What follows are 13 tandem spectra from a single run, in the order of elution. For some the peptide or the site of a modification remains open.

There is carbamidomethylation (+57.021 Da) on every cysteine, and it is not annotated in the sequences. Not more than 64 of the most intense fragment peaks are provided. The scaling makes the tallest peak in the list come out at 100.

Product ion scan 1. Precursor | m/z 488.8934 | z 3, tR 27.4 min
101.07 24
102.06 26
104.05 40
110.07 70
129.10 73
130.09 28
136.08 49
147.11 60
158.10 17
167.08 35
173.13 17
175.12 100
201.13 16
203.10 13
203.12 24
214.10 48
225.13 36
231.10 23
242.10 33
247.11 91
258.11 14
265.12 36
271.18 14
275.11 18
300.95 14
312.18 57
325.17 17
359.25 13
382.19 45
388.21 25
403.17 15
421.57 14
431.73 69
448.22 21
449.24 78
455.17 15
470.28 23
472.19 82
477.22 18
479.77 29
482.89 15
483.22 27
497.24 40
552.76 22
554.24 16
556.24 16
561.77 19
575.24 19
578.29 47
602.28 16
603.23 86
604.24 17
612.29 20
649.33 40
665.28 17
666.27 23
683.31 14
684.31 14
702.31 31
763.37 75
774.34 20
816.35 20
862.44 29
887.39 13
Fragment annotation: nothing assigned
Ranked matches: not identified
Neutral mass: 1463.658 Da

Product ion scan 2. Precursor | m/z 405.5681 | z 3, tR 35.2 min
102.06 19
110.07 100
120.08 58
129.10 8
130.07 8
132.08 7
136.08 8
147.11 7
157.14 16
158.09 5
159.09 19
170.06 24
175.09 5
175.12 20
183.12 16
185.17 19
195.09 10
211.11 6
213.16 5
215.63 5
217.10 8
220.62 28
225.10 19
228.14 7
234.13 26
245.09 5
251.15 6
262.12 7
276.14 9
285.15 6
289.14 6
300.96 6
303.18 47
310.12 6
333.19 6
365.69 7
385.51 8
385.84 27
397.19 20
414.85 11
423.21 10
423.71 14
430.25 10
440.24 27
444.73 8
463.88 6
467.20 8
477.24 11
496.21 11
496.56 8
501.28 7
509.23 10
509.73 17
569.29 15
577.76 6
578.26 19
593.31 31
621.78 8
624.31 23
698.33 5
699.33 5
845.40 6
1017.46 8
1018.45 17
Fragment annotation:
110.07 → imm. H
593.31 → y5
175.12 → y1
185.17 → a2
136.08 → imm. Y
444.73 → y8(2+)
365.69 → y6(2+)
213.16 → b2
158.09 → y1-17
Ranked matches:
1) VLLSAHPSYAR selected as M+1 [85%]
2) other [15%]
Modified residues: none
Calculated mass: 1212.6615 Da
Backbone bonds with an ion: 5 of 10
Neutral mass: 1213.682 Da (M+1 peak)
Order not fixed by the main ion series: V1-L2, S4-A5, P7-A10

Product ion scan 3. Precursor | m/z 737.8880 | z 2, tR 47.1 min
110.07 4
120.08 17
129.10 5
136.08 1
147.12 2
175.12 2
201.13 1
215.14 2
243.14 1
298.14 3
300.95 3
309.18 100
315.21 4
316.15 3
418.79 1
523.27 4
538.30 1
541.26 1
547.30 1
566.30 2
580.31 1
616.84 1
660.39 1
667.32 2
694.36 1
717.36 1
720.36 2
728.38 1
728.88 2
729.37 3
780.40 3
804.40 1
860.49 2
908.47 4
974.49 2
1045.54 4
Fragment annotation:
523.27 → y8(2+)
908.47 → y7
1045.54 → y8
110.07 → imm. H
298.14 → b3-18
780.40 → y6
316.15 → b3
728.88 → parent-17(2+)
175.12 → y1
667.32 → y5
566.30 → b5
694.36 → b6
538.30 → a5
136.08 → imm. Y
728.38 → parent-18(2+)
Ranked matches:
1) DSLLHQLSNYQR selected as M+1 [99%]
Modified residues: none
Calculated mass: 1472.7372 Da
Backbone bonds with an ion: 6 of 11
Neutral mass: 1473.761 Da (M+1 peak)
Order not fixed by the main ion series: D1-L3, S8-Q11

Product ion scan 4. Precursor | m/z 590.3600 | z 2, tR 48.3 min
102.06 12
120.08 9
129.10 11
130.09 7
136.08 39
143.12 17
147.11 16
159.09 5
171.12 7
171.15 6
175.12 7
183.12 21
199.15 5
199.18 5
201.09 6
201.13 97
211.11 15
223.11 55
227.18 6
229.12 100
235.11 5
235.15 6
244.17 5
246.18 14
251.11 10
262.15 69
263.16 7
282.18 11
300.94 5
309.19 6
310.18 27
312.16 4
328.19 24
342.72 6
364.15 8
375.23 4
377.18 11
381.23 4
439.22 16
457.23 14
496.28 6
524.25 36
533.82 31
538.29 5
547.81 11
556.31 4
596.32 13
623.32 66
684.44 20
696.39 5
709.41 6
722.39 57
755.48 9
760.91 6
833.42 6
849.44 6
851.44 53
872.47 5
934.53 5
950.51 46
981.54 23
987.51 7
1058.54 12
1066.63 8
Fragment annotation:
533.82 → y10(2+)
684.44 → y6
147.11 → y1
246.18 → y2
102.06 → imm. E
129.10 → y1-18
755.48 → y7
1066.63 → y10
130.09 → y1-17
496.28 → b5
342.72 → y6(2+)
227.18 → b2
199.18 → a2
934.53 → b9
375.23 → y3
Ranked matches:
1) ILTD[Dehydrated]APIVEVK [20%]
2) ILT[Dehydrated]DAPIVEVK [20%]
3) other [60%]
Neutral mass: 1178.705 Da

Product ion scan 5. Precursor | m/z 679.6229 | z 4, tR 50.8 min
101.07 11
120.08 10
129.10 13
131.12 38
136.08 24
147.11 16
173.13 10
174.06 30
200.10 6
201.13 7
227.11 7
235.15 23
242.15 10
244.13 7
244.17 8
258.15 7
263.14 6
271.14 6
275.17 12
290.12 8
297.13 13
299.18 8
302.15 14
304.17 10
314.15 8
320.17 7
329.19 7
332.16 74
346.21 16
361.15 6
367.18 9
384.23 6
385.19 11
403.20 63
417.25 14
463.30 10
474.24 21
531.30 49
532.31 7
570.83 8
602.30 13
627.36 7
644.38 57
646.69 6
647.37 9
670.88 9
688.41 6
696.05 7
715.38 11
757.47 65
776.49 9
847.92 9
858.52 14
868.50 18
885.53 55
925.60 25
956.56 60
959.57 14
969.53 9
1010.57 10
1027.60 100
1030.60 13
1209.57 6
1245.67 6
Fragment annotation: nothing assigned
Ranked matches: unknown
Neutral mass: 2714.462 Da

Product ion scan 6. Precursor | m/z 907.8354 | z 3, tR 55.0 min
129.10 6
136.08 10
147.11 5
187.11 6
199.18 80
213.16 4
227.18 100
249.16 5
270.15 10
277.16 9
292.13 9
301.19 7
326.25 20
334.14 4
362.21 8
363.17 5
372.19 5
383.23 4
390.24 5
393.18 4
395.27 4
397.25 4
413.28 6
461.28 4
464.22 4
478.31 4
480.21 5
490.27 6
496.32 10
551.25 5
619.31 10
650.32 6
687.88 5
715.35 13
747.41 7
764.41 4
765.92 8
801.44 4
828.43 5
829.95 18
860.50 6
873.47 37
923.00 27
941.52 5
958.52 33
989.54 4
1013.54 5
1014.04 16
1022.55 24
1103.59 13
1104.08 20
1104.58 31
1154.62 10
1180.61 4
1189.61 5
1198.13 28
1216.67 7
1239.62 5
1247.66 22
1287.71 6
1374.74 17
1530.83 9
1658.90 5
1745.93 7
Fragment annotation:
227.18 → b2
199.18 → a2
873.47 → y17(2+)
958.52 → y19(2+)
1104.58 → y21(2+) iso1
1198.13 → y23(2+)
923.00 → y18(2+)
1022.55 → y20(2+)
1104.08 → y21(2+)
326.25 → b3
829.95 → y16(2+)
1374.74 → y12
1014.04 → y20-17(2+)
1103.59 → y9
619.31 → y5
1154.62 → y22(2+)
136.08 → imm. Y
496.32 → b5-18
292.13 → int. YQ
1530.83 → y14
362.21 → y3
765.92 → y14(2+)
1745.93 → y17
1216.67 → y10
747.41 → y6
490.27 → y4
1287.71 → y11
187.11 → int. VS
129.10 → y1-18
860.50 → y7
413.28 → b4
147.11 → y1
363.17 → int. YQA
1013.54 → y20-18(2+)
1189.61 → y23-17(2+)
687.88 → y12(2+)
1658.90 → y16
480.21 → int. STYQ
395.27 → b4-18
801.44 → y15(2+)
464.22 → int. TYQA
213.16 → int. IV
989.54 → y8
393.18 → int. TYQ
Ranked matches:
1) IIVSTYQAVSGAGVSAINELKEQSQK selected as M+1 [99%]
Modified residues: none
Calculated mass: 2719.4392 Da
Backbone bonds with an ion: 22 of 25
Neutral mass: 2720.484 Da (M+1 peak)
Order not fixed by the main ion series: G13-V14, S24-Q25

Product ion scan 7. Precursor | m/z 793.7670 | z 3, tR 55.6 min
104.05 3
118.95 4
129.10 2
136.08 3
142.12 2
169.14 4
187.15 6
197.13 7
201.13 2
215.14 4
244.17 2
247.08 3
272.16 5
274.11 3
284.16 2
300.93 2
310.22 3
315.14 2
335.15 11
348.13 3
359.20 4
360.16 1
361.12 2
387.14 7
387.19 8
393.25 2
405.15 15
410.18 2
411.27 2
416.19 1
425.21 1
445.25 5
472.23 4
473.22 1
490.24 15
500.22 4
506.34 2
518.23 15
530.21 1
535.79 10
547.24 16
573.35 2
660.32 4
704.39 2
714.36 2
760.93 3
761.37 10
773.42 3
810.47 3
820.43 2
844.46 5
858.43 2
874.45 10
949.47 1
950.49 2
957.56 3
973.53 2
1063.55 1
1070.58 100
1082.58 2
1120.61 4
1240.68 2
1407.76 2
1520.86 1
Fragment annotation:
197.13 → b2-18
187.15 → a2
844.46 → y8
445.25 → y4
215.14 → b2
1120.61 → y10
136.08 → imm. Y
760.93 → y14(2+)
773.42 → y7
957.56 → y9
810.47 → y15(2+)
973.53 → y18-17(2+)
1082.58 → y20(2+)
704.39 → y13(2+)
573.35 → y5
129.10 → y1-18
1407.76 → y13
858.43 → b8
284.16 → b3-18
1520.86 → y14
Ranked matches:
1) LTSNDDLVLSSIYIAAEKPSNK selected as M+1 [90%]
Modified residues: none
Calculated mass: 2377.2377 Da
Backbone bonds with an ion: 10 of 21
Neutral mass: 2378.279 Da (M+1 peak)
Order not fixed by the main ion series: L1-T2, S3-L7, S10-I12, A16-E17, P19-K22

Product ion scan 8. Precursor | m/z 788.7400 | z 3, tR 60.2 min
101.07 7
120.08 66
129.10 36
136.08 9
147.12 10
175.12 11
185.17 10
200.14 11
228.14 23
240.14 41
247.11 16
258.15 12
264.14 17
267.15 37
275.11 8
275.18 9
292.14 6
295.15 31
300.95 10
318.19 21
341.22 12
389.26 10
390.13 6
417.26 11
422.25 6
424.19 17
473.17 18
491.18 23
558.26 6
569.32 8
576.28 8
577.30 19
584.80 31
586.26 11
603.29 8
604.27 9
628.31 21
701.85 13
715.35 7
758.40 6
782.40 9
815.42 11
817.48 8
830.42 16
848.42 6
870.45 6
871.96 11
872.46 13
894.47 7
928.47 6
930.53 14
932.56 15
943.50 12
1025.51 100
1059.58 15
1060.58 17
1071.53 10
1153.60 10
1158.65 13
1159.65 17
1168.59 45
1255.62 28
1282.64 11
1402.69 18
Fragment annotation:
120.08 → imm. F
1168.59 → y9
584.80 → y9(2+)
1255.62 → y10
491.18 → b4-17
628.31 → y10(2+)
1402.69 → y11
264.14 → a2
830.42 → b7-18
872.46 → y14(2+) iso1
701.85 → y11(2+)
943.50 → b8-18
341.22 → int. ILN
175.12 → y1
815.42 → y13(2+)
871.96 → y14(2+)
1071.53 → y8
782.40 → parent-18(3+)
136.08 → imm. Y
604.27 → b5-17
275.11 → b2-17
603.29 → b5-18
576.28 → y9-17(2+)
101.07 → a1
390.13 → b3-17
848.42 → b7
292.14 → b2
870.45 → y6
758.40 → y12(2+)
Ranked matches:
1) QYDTILNIFSPSNYQEFKR selected as M+1 [65%]
2) QYDTLLNIFSPSNYQEFKR selected as M+1 [30%]
Neutral mass: 2363.198 Da (M+1 peak)

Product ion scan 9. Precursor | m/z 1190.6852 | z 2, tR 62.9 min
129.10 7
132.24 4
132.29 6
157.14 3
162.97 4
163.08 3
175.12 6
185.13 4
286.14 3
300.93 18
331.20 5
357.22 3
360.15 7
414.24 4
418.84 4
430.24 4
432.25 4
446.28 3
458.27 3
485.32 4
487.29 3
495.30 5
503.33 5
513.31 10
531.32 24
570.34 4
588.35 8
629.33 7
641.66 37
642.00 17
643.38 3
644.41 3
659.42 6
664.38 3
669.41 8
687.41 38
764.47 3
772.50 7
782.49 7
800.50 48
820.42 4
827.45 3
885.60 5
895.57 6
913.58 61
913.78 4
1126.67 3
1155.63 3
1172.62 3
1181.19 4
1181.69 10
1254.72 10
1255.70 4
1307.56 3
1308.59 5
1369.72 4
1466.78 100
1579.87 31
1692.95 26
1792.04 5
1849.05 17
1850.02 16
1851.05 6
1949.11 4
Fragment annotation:
1466.78 → y13
913.58 → b9
800.50 → b8
687.41 → b7
1579.87 → y14
1692.95 → y15
531.32 → b5
1849.05 → y17
513.31 → b5-18
1181.69 → parent-18(2+) iso1
588.35 → b6
669.41 → b7-18
772.50 → a8
782.49 → b8-18
895.57 → b9-18
659.42 → a7
175.12 → y1
503.33 → a5
331.20 → b3
1792.04 → y16
414.24 → b4-18
1181.19 → parent-18(2+)
570.34 → b6-18
432.25 → b4
1369.72 → y12
185.13 → int. LA
1155.63 → y10
157.14 → int. LA-28
827.45 → y7
446.28 → y4
664.38 → y6
357.22 → int. TVGV
Ranked matches:
1) KTTTVGVIIPDVTNLYFASLAR selected as M+1 [99%]
Modified residues: none
Calculated mass: 2378.3209 Da
Backbone bonds with an ion: 13 of 21
Neutral mass: 2379.356 Da (M+1 peak)
Order not fixed by the main ion series: K1-T3, D11-V12, T13-L15, F17-A18, S19-A21

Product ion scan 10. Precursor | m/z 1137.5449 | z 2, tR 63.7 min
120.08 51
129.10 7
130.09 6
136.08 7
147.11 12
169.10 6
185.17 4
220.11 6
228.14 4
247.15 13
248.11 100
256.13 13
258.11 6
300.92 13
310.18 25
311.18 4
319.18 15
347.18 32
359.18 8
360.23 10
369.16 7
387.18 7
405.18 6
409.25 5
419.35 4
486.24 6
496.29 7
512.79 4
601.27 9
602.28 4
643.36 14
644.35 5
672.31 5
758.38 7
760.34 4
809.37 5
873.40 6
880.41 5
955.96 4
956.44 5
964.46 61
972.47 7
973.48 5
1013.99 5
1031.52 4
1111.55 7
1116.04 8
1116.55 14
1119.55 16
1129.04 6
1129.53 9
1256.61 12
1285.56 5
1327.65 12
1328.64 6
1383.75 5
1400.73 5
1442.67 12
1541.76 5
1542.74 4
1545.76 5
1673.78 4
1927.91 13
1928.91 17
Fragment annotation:
248.11 → b2
964.46 → y17(2+)
120.08 → imm. F
347.18 → b3
310.18 → y2
1928.91 → y17 iso1
1119.55 → y9
319.18 → a3
643.36 → y5
1927.91 → y17
247.15 → int. FV
256.13 → int. PAS
1442.67 → y12
1256.61 → y10
1327.65 → y11
147.11 → y1
601.27 → int. PASMVD
387.18 → int. PASM
496.29 → y4
129.10 → y1-18
136.08 → imm. Y
758.38 → y6
972.47 → y8
486.24 → int. PASMV
1129.04 → parent-17(2+)
220.11 → a2
169.10 → int. PA
873.40 → y7
130.09 → y1-17
1541.76 → y13
880.41 → y15(2+)
1013.99 → y18(2+)
409.25 → y3
955.96 → y17-17(2+)
Ranked matches:
1) [Carbamyl]-GFVPASMVDAHFVDDFSVYK [85%]
2) other [15%]
Modified residues: carbamylation on the N-terminus
Calculated mass: 2273.0463 Da
Backbone bonds with an ion: 16 of 19
Neutral mass: 2273.075 Da
Order not fixed by the main ion series: G1-F2, P4-A5, S6-M7

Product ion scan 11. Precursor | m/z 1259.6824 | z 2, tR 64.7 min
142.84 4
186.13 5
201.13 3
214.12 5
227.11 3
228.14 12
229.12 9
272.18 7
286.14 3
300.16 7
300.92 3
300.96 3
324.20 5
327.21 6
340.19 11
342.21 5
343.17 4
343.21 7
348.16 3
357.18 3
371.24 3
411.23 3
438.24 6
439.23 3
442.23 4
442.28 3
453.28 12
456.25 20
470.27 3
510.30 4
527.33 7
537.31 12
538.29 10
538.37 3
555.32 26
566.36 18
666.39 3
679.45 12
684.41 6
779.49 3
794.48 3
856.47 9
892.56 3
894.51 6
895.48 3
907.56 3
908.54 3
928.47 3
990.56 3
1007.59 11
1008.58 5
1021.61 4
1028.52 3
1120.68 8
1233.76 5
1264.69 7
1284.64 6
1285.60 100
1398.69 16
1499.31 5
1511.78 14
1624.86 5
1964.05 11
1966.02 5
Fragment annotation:
1285.60 → y12
555.32 → b5
456.25 → b4
566.36 → int. PELIL
1398.69 → y13
1511.78 → y14
228.14 → int. LN
537.31 → b5-18
453.28 → int. PELI
679.45 → int. PELILI
1964.05 → y18
340.19 → int. PEL
1007.59 → b9
538.29 → b5-17
229.12 → b2
856.47 → y8
1120.68 → b10
527.33 → a5
343.21 → y3
272.18 → y2
894.51 → b8
438.24 → b4-18
684.41 → y6
327.21 → int. VLN
214.12 → int. NV
1233.76 → b11
186.13 → int. NV-28
342.21 → b3
324.20 → b3-18
1624.86 → y15
439.23 → b4-17
227.11 → int. PE
201.13 → a2
990.56 → b9-17
442.28 → y4
1028.52 → y10
Ranked matches:
1) EVLNVPELILIPCGN[Deamidated]GDEIVAPR [95%]
Modified residues: deamidation on N15
Calculated mass: 2517.3149 Da
Backbone bonds with an ion: 14 of 22
Neutral mass: 2517.350 Da
Order not fixed by the main ion series: E1-V2, P6-L8, P12-C13, G14-N15, G16-D17, E18-I19, P22-R23

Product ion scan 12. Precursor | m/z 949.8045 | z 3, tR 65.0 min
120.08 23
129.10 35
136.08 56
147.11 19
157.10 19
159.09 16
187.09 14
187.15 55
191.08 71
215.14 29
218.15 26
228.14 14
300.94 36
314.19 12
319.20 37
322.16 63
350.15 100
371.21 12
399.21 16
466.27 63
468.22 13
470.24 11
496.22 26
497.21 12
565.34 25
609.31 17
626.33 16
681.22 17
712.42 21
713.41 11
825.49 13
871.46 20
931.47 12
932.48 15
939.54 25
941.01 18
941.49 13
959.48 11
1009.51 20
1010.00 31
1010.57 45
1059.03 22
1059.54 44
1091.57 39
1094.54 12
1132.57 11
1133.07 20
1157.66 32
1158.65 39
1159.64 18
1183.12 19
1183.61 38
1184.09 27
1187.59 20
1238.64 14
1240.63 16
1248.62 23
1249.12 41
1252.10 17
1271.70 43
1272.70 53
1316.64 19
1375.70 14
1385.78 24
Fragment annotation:
350.15 → b2
322.16 → a2
136.08 → imm. Y
1059.54 → y19(2+) iso1
1249.12 → y22(2+) iso1
1091.57 → y10
129.10 → y1-18
120.08 → imm. F
1248.62 → y22(2+)
1059.03 → y19(2+)
1133.07 → y20(2+) iso1
147.11 → y1
159.09 → imm. W
1238.64 → y11
1375.70 → y12
1132.57 → y20(2+)
Ranked matches:
1) YWMTFNEINSALHFPVMSQGLTMK selected as M+2 [45%]
2) YWMTFN[Deamidated]EINSALHFPVMSQGLTMK selected as M+1 [25%]
3) YWMTFNEIN[Deamidated]SALHFPVMSQGLTMK selected as M+1 [20%]
Neutral mass: 2846.392 Da (M+2 peak)

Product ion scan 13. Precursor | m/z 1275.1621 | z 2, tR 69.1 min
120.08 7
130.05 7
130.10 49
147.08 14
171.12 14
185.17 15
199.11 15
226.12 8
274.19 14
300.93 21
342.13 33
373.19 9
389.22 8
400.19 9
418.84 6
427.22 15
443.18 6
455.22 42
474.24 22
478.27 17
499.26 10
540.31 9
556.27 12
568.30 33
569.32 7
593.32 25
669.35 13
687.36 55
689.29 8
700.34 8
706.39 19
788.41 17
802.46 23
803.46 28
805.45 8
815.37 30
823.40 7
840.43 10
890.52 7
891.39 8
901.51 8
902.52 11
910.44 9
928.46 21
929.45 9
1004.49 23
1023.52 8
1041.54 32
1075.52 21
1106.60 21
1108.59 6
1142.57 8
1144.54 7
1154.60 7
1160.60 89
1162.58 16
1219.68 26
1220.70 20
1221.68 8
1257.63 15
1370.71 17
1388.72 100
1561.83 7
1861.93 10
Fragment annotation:
1388.72 → b13
1160.60 → y11
687.36 → y6
455.22 → int. PEDL
568.30 → int. PEDLI
342.13 → int. PED
1004.49 → b9
474.24 → int. PGAFT
1075.52 → b10
788.41 → y7
1370.71 → b13-18
1257.63 → b12-18
669.35 → y6-18
373.19 → int. PGAF
689.29 → b6
226.12 → int. PGA
891.39 → b8
1142.57 → y11-18
120.08 → imm. F
1144.54 → b11-18
443.18 → int. TPED
Ranked matches:
1) KGDQMETTIASLLPGAFTPEDLIT selected as M+1 [90%]
Modified residues: none
Calculated mass: 2547.2778 Da
Backbone bonds with an ion: 7 of 23
Neutral mass: 2548.310 Da (M+1 peak)
Order not fixed by the main ion series: K1-E6, S11-L13, P14-F17, P19-T24

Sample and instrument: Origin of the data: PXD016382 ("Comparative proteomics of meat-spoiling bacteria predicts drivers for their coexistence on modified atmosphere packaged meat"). Sample details: material: bacterial cells; medium: meat simulation medium; time: exponential growth phase. Protein cleavage by trypsin. Instrument: Q Exactive HF-X (fragmentation by HCD).